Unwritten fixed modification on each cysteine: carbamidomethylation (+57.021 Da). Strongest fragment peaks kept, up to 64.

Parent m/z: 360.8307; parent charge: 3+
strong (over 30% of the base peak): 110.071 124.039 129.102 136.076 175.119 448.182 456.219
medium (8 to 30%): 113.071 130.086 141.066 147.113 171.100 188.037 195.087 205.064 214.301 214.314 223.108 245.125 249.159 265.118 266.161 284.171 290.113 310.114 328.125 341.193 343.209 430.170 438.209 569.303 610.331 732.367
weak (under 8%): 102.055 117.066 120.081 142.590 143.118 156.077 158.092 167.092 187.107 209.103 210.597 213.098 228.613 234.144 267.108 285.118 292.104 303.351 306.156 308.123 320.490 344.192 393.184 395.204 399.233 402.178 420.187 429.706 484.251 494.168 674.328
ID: GM[+15.9949]GSYIDGHK
Probability: 0.99
Mods: oxidation on M2; Monoisotopic mass: 1079.4706 Da; Precursor error: -0.3 ppm; Bond coverage: 7 of 9; Neutral mass: 1079.470 Da; Residues the ladder does not order: G1-M2, G3-S4
Peak labels: imm. H at 110.071, y1-H2O at 129.102, y1-NH3 at 130.086, imm. Y at 136.076, b2-CH4SO at 141.066, y2++ at 142.590, y1 at 147.113, internal GH-CO at 167.092, y3++ at 171.100, internal GH at 195.087, b2 at 205.064, y4++ at 228.613, y2-H2O at 266.161, y2 at 284.171, b4-CH4SO at 285.118, internal GSY-H2O at 290.113, internal GSY at 308.123, internal DGH at 310.114, y3 at 341.193, y8-H2O++ at 429.706, y4-H2O at 438.209, b5-CH4SO at 448.182, y4 at 456.219, b5-H2O at 494.168, y5 at 569.303, y6 at 732.367

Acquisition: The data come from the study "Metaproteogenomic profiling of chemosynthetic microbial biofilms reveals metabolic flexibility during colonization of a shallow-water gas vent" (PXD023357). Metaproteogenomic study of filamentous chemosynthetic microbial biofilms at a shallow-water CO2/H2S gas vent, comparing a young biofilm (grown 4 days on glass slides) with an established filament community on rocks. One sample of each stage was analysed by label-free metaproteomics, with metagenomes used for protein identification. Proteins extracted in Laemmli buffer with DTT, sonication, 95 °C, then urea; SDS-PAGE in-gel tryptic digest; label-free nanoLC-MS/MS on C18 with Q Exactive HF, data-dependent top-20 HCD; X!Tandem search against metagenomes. Sample conditions: organism: microbial mat metagenome (Epsilon- and Gammaproteobacteria); material: filamentous microbial biofilm; setting: shallow-water marine gas vent, about 3 m depth; extract: total protein, Laemmli buffer and urea, in-gel trypsin digest; method: label-free nanoLC-MS/MS, C18, Q Exactive HF, data-dependent acquisition. Peptides were generated by digestion with trypsin.